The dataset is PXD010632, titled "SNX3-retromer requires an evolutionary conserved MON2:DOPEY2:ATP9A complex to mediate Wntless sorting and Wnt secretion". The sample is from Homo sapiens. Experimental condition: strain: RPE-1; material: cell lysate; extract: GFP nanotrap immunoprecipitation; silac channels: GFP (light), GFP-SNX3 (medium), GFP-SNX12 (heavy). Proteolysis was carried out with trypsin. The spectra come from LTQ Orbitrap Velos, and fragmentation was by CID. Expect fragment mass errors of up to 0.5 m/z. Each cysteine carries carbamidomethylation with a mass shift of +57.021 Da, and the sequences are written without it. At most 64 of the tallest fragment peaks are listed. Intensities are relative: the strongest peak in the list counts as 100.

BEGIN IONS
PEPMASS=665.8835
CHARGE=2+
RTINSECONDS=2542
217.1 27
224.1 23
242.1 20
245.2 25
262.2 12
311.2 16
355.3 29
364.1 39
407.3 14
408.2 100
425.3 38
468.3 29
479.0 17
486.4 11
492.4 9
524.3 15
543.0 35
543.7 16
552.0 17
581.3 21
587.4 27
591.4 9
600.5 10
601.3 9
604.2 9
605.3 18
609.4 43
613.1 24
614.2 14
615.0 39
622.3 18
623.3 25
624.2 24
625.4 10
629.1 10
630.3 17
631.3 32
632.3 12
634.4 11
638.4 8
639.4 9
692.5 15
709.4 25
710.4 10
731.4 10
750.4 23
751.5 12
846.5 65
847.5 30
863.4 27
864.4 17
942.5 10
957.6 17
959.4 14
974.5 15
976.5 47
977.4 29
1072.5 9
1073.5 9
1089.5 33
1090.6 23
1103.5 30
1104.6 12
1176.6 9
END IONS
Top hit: LNEQHQLILSK(+8)
Estimated confidence: firm, 99%
Theoretical neutral mass: 1329.7496 Da
Explained intensity: 46%
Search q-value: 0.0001
Species: Homo sapiens
Peak identities: y2-H2O (224.1), y2 (242.1), y3 or y6^2 (355.3), y4 (468.3), y5 (581.3), b5-H2O (604.2), b5-NH3 (605.3), y10^2 (609.4), b5 (622.3), y6 (709.4), y6 isotope (710.4), b6 (750.4), b6 isotope (751.5), y7 (846.5), y7 isotope (847.5), b7 (863.4), b7 isotope (864.4), b8-NH3 (959.4), y8 (974.5), b8 (976.5), b8 isotope (977.4), b9-NH3 (1072.5), b9 (1089.5), b9 isotope (1090.6), y9 (1103.5), y9 isotope (1104.6), b10 (1176.6)